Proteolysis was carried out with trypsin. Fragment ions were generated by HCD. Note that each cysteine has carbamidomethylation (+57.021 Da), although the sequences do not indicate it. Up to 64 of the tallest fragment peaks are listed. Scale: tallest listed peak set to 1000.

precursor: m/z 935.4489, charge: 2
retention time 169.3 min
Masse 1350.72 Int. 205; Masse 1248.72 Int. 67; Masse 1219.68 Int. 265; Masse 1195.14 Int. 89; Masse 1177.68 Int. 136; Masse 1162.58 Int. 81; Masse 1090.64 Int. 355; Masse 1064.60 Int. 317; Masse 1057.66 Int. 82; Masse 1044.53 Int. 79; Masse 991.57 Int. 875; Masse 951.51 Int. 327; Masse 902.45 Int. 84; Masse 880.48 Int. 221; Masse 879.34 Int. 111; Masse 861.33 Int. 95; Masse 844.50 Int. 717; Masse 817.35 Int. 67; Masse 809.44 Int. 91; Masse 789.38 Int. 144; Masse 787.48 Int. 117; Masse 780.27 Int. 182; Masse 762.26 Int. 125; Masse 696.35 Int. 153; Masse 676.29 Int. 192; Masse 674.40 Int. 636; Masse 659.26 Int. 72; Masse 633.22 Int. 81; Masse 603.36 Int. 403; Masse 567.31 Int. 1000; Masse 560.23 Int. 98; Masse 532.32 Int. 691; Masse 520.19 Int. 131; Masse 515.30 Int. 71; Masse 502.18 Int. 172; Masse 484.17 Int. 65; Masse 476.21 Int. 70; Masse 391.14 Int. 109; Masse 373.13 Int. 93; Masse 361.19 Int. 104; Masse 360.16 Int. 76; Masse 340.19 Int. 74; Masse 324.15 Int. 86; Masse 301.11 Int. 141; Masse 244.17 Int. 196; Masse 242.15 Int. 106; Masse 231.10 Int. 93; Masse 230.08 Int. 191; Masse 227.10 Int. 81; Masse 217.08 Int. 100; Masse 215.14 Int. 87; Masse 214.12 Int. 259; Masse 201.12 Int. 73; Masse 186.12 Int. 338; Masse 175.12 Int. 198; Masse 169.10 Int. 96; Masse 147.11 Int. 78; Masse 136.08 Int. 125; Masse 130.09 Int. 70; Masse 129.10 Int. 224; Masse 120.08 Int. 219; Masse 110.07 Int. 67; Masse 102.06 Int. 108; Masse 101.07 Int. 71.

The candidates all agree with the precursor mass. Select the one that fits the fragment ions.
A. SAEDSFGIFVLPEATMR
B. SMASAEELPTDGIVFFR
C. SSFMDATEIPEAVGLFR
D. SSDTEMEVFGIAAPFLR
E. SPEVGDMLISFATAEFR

SSDTEMEVFGIAAPFLR, choice D. b and y ions matched: 1 for A, 1 for B, 1 for C, 14 for D and 1 for E.

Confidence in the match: good, 90%
Matched peaks:
y1 175.12
y4 532.32
y5 603.36
y6 674.40
y7 787.48
y8 844.50
y9 991.57
y10 1090.64
y11 1219.68
y12 1350.72
b4 391.14
b5 520.19
b7 780.27
b8 879.34
y4-NH3 515.30
b4-H2O 373.13
b5-H2O 502.18
b6-H2O 633.22
b7-H2O 762.26
b8-H2O 861.33
internal-AP 169.10
internal-DT 217.08
internal-TE 231.10
internal-GIA 242.15
internal-MEV 360.16
E immonium 102.06
F immonium 120.08